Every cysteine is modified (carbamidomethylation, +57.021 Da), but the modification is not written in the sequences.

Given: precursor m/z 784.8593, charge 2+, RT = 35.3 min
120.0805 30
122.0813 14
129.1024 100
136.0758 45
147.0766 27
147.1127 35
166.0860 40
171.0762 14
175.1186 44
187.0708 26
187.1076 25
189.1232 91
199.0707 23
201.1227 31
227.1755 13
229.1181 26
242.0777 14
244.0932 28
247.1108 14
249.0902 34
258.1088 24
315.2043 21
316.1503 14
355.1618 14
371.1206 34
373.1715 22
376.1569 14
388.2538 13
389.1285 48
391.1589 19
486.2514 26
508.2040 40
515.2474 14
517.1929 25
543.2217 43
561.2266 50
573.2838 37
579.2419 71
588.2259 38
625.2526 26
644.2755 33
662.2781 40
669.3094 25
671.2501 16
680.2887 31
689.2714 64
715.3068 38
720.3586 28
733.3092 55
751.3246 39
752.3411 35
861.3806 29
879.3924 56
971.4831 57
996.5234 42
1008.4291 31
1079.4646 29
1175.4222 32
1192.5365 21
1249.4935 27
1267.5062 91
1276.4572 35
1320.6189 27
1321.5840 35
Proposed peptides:
1) TSTM[Oxidation]AATAQEGSDLLG (confidence 0.99)
PTMs: oxidation on M4; Calculated monoisotopic mass: 1567.7036 Da; Error: +0.3 ppm; Intensity explained: 36%; Cleavages seen: 8 of 15; Source protein: Uncharacterized protein (AWC38_SpisGene11388, A0A2B4S690); Measured neutral mass: 1567.704 Da
Fragment ions:
171.0762	b2-H2O
189.1232	y2
316.1503	int(SDL)
373.1715	b4-CH4SO
389.1285	int(EGSD)
486.2514	y5-H2O
508.2040	b5
515.2474	b6-CH4SO
561.2266	b6-H2O
579.2419	b6
662.2781	b7-H2O
680.2887	b7
733.3092	b8-H2O
751.3246	b8
861.3806	b9-H2O
879.3924	b9
1008.4291	b10
1249.4935	b13-H2O
1267.5062	b13

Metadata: Protease: trypsin. Tandem mass spectra were obtained by HCD.